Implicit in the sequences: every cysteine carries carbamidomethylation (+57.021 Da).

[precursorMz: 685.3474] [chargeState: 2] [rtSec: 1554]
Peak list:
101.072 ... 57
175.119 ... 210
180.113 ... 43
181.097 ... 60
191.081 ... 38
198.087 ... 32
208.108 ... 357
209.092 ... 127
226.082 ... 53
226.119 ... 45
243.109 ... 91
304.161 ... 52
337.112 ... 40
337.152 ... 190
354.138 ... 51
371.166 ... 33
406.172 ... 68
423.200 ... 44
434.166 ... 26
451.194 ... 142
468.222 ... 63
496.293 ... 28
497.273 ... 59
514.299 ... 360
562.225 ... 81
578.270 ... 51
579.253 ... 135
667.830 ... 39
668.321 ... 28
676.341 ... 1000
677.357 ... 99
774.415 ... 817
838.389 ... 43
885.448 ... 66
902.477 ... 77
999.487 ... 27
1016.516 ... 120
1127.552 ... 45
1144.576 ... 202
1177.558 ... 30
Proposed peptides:
1) QPQNQPYPIER	very high
Formula: C60H92N18O19
Calculated mass: 1368.6786 Da
Precursor error: +1.2 ppm
Share of listed intensity explained: 88%
Organism: Frankia alni
Precursor neutral mass: 1368.680 Da
Stretches of unproven order: Q1-P2, P8-I9
Marked peaks: a1 (101.072); y1 (175.119); b2-H2O (208.108); b2-NH3 (209.092); b2 (226.119); QN internal (243.109); y2 (304.161); b3-NH3 (337.152); QNQ internal (371.166); b4-NH3 (451.194); b4 (468.222); y4-H2O (496.293); y4-NH3 (497.273); y4 (514.299); b5-H2O (578.270); b5-NH3 (579.253); p-H2O^2 (676.341); y5 (677.357); y6 (774.415); b7-H2O (838.389); y7-NH3 (885.448); y7 (902.477); y8-NH3 (999.487); y8 (1016.516); y9-NH3 (1127.552); y9 (1144.576); b10-H2O (1177.558)

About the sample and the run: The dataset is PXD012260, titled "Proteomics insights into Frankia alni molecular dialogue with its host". Sample from Frankia alni ACN14a. Conditions of this sample: strain: ACN14a. Enzyme used for proteolysis: trypsin. Source instrument: Q Exactive.